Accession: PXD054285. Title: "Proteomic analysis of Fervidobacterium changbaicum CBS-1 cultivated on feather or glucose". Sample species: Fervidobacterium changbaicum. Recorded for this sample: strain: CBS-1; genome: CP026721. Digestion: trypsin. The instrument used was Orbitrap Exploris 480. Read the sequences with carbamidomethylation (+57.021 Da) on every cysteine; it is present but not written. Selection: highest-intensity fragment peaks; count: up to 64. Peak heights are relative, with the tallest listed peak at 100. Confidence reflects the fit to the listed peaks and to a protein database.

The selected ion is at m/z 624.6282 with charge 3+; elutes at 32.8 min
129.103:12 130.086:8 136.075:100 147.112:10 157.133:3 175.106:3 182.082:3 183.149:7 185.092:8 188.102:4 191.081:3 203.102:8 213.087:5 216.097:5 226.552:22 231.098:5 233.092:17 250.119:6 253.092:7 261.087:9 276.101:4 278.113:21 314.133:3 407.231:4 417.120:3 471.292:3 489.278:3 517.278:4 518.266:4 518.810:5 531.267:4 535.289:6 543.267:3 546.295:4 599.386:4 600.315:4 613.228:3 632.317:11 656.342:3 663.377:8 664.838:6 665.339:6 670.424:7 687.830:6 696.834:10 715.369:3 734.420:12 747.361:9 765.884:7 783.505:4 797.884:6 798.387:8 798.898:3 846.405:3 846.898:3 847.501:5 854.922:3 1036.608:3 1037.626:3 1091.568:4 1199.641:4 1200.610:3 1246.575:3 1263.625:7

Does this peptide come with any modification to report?
Yes, as follows: oxidation on M14.

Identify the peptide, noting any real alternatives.
YNTTEGDDELAKQM(+15.99)IK
Reliability: near certain

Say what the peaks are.
129.103 y1-H2O
130.086 y1-NH3
136.075 imm. Y
147.112 y1
175.106 int TT-CO
185.092 int TT-H2O
188.102 int NT-CO
203.102 int TT
213.087 int TE-H2O
216.097 int NT
231.098 int TE
250.119 a2
261.087 b2-NH3
276.101 int QM(+15.99)
278.113 b2
407.231 y3
471.292 y4-CH4SO
517.278 y4-H2O
518.266 y4-NH3
535.289 y4
546.295 y9++
599.386 y5-CH4SO
600.315 y11-CH4SO++
632.317 y11++
663.377 y5
664.838 y12-CH4SO++
665.339 y12-CH4SO++ isotope
670.424 y6-CH4SO
687.830 y12-H2O++
696.834 y12++
734.420 y6
747.361 y13++
765.884 y14-CH4SO++
783.505 y7-CH4SO
797.884 y14++
798.387 y14++ isotope
847.501 y7
1091.568 y9
1263.625 y11

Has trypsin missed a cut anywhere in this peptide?
n = 1; after K12.

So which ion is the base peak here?
Ion imm. Y is the peak at m/z 136.075: the immonium ion of tyrosine.

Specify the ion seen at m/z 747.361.
m/z 747.361 is labelled y13++, which refers to the last 13 residues (TEGDDELAKQMIK), charge 2+.

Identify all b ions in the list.
b2.